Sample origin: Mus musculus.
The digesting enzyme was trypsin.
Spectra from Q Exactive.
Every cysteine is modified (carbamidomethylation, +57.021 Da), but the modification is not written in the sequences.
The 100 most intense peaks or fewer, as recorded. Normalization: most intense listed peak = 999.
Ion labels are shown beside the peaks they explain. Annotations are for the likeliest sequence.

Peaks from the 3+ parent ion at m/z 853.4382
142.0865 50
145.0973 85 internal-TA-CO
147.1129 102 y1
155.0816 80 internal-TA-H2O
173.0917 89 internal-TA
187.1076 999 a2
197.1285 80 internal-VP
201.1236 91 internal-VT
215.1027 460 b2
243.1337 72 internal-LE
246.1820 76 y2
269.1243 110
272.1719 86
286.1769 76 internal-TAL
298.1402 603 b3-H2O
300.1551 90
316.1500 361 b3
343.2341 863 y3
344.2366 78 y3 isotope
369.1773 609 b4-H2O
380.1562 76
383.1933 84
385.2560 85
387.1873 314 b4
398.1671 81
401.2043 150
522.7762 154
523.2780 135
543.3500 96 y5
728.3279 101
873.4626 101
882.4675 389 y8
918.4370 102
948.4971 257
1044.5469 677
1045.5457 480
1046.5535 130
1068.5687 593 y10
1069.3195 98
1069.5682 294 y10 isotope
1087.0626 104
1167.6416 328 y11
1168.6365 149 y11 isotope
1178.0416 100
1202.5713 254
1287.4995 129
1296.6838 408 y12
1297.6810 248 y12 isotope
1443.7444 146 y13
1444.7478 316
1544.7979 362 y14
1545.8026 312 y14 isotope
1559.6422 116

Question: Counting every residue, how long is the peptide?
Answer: Residues: 24.

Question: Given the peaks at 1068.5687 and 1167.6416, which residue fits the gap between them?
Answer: A difference of 99.0729 is observed; it matches valine (V), residue mass 99.0684.

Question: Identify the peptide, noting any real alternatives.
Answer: DVTALENATVTFEVSVSHDTVPVK
Confidence: secure, 99%